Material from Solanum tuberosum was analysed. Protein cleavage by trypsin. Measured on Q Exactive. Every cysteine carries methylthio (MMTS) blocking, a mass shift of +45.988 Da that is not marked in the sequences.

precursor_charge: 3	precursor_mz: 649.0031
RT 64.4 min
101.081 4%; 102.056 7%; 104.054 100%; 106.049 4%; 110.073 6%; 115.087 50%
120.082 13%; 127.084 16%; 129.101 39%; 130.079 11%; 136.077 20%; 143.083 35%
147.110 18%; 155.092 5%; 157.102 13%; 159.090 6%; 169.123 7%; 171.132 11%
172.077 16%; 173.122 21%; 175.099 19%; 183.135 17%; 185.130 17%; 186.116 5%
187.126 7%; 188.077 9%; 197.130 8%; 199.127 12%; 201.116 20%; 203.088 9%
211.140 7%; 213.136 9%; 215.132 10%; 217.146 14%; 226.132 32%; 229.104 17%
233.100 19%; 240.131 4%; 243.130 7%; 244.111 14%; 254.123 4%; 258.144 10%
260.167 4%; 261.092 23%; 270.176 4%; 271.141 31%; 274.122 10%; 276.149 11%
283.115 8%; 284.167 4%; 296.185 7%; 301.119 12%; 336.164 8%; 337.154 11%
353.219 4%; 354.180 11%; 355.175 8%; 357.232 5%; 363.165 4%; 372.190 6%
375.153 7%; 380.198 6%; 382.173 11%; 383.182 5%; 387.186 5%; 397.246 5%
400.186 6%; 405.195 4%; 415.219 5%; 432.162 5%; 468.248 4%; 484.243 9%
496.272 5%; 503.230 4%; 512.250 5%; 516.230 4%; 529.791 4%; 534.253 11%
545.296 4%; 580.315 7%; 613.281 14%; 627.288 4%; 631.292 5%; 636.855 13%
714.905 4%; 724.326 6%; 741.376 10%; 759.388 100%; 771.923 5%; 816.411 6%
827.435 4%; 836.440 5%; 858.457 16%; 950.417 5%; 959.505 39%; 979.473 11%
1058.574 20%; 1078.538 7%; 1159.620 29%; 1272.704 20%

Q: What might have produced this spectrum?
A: AAMENGVLTVTVPKEEEK
Certainty: 99%

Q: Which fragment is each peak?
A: 405.195 y3 +EEK; 759.388 y6 +PKE; 380.198 y6++; 858.457 y7 +V; 959.505 y8 +T; 1058.574 y9 +V; 529.791 y9++; 1159.620 y10 +T; 580.315 y10++; 1272.704 y11 +L; 636.855 y11++; 714.905 y13++ +GV; 771.923 y14++ +N; 836.440 y15++ +E; 143.083 b2 +AA; 274.122 b3 +M; 129.101 y1-H2O; 258.144 y2-H2O; 387.186 y3-H2O; 516.230 y4-H2O; 741.376 y6-H2O; 827.435 y15-H2O++; 115.087 a2; 271.141 int NGV; 397.246 int VTVP; 400.186 int ENGV; 484.243 int PKEE; 613.281 int PKEEE; 102.056 imm E; 104.054 imm M

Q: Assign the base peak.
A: The ion y6 gives the peak at m/z 759.388; it corresponds to the last 6 residues (PKEEEK), charge 1+.

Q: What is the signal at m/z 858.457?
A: For m/z 858.457, the assignment is y7: the last 7 residues (VPKEEEK), charge 1+.

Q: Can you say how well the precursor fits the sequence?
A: The calculated m/z is 649.0031, so the error is 0.0 ppm.